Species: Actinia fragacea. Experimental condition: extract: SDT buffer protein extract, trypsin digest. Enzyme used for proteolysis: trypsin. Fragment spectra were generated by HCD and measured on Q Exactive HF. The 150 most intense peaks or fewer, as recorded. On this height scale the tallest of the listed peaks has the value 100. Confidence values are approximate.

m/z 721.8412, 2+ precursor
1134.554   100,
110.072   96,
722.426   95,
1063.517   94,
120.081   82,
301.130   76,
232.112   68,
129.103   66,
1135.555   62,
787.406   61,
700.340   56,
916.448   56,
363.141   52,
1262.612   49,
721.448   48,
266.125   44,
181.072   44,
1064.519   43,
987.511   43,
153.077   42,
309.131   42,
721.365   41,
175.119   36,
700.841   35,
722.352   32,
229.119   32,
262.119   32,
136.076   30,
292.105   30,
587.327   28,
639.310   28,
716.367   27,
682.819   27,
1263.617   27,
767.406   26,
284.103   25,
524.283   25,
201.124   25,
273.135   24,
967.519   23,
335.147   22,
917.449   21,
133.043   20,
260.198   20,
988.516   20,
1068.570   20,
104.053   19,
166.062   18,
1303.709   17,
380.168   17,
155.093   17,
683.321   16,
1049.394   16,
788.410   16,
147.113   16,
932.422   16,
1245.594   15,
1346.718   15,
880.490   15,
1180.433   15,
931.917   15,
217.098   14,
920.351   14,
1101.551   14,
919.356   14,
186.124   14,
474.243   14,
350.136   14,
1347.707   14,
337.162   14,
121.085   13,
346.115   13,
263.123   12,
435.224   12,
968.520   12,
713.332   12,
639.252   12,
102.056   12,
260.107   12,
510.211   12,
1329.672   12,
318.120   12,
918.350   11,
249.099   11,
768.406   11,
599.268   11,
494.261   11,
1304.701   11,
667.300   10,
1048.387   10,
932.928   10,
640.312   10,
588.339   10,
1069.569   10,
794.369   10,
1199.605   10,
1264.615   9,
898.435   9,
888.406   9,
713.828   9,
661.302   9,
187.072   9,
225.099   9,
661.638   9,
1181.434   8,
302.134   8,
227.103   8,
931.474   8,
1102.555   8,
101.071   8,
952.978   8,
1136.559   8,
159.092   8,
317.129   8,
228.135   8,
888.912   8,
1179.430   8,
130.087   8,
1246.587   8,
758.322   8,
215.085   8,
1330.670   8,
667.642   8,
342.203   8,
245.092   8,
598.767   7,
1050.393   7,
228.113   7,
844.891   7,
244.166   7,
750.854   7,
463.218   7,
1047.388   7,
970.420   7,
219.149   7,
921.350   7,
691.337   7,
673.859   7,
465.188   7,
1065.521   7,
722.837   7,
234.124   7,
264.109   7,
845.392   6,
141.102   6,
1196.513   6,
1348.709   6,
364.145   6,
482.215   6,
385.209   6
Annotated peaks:
- 175.119: y1
- 474.243: y4
- 587.327: y5
- 716.367: y6
- 787.406: y7
- 916.448: y8
- 1063.517: y9
- 1134.554: y10
- 1262.612: y11
- 181.072: b1
- 309.131: b2
- 380.168: b3
- 898.435: y8-H2O
- 1245.594: y11-NH3
- 292.105: b2-NH3
- 363.141: b3-NH3
- 510.211: b4-NH3
- 639.252: b5-NH3
- 153.077: a1
- 713.332: precursor-NH3++
- 228.135: int(LN)
- 101.071: immonium Q
- 102.056: immonium E
- 110.072: immonium H
- 120.081: immonium F
- 121.085: immonium F M+1
- 364.145: b3-NH3 M+1
- 713.828: precursor-NH3++ M+1
- 788.410: y7 M+1
- 917.449: y8 M+1
- 1064.519: y9 M+1
- 1065.521: y9 M+2
- 1135.555: y10 M+1
- 1136.559: y10 M+2
- 1263.617: y11 M+1
- 1264.615: y11 M+2
Candidate peptides:
1. [Carbamyl]-HQAFEAELNANR, probability 90%
Calculated mass: 1441.6698 Da; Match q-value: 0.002; From protein: Spectrin alpha chain, non-erythrocytic 1-like (LOC116308157, A0A6P8J9G7); Position in protein: 617-628; Observed mass: 1441.668 Da; Residues whose order the peaks leave open: N9-N11